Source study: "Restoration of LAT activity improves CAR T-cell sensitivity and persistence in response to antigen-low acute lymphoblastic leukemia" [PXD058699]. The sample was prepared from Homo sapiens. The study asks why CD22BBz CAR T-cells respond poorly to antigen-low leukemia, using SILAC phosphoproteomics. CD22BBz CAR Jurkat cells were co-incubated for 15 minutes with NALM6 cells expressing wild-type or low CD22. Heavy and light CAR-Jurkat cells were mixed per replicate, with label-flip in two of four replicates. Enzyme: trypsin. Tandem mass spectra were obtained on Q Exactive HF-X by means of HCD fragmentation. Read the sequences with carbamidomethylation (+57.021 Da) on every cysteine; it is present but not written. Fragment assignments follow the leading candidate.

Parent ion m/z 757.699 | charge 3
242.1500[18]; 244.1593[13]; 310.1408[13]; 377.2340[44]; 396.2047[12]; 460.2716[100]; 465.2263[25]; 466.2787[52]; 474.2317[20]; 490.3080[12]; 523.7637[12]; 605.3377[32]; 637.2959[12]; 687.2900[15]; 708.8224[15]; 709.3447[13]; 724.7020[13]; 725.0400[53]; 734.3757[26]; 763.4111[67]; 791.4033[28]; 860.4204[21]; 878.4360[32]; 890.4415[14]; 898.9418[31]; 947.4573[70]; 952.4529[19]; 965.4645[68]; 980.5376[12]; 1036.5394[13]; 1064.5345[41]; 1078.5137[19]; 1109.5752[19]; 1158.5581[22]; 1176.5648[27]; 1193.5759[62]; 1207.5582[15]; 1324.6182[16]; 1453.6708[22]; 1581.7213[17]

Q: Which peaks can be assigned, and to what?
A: 460.2716 y4-H3PO4, 965.4645 b9, 763.4111 a7, 1193.5759 b11, 725.0400 p-H3PO4+++, 377.2340 y3, 1064.5345 b10, 605.3377 b5, 878.4360 b8, 898.9418 b16-H3PO4++, 791.4033 b7, 734.3757 b6, 1453.6708 b13, 860.4204 b8-H2O, 1078.5137 y8, 1109.5752 y9-H3PO4, 1581.7213 b14, 1324.6182 b12, 1207.5582 y9, 1036.5394 a10, 980.5376 y8-H3PO4, 490.3080 b4, 396.2047 b7++, 523.7637 b10-H2O++

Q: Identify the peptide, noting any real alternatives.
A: R(+6)VVEDEGSSVEMEQK(+4)T(ph)PEK(+4) 99%